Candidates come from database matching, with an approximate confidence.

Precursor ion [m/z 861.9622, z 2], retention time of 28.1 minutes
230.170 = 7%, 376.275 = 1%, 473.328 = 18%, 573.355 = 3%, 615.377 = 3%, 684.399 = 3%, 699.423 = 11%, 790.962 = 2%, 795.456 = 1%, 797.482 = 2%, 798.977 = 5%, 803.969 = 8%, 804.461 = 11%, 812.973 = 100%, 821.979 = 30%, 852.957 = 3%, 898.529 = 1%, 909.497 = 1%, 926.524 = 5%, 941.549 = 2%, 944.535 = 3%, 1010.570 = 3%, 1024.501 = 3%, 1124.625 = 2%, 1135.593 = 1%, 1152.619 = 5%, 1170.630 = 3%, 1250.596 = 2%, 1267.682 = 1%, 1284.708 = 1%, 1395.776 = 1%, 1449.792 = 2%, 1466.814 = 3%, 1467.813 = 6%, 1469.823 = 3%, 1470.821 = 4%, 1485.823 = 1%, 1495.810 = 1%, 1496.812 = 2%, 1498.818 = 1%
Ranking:
- [TMT6plex]-TQRS[Phospho]LEPEPK[TMT6plex] [98%]
Mods: a TMT 6/10/11-plex tag on the N-terminus, phosphorylation on S4 and a TMT 6/10/11-plex tag on K10
Calculated monoisotopic mass: 1721.9119 Da
Precursor mass error: -1.2 ppm
From protein: FH1/FH2 domain-containing protein 1 (Fhod1, Q6P9Q4)
Protein's organism: Mus musculus
Precursor neutral mass: 1721.910 Da
Annotation:
230.170: cleaved tag
376.275: y1
473.328: y2
615.377: b3
684.399: b4-H3PO4
699.423: y4
797.482: b5-H3PO4
812.973: precursor-H3PO4 2+
852.957: precursor-H2O 2+
926.524: b6-H3PO4
941.549: y6
1010.570: y7-H3PO4
1024.501: b6
1152.619: b8-H3PO4
1250.596: b8

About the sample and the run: Sample: Mus musculus. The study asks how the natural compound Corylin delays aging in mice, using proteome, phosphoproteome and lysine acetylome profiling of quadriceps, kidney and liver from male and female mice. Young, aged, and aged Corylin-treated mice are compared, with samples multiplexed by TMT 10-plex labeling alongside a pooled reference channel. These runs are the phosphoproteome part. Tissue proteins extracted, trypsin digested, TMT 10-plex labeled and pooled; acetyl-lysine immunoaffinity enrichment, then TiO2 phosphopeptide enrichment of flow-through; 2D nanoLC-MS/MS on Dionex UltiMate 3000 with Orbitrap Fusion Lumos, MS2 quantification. Experimental condition: strain: C57BL/6J; material: quadriceps muscle; extract: TiO2 phosphopeptide enrichment (acetyl-lysine flow-through); sex: female; mixed groups: young, aged, aged + Corylin, pooled reference. Digestion protease: trypsin. Recorded on Orbitrap Fusion Lumos.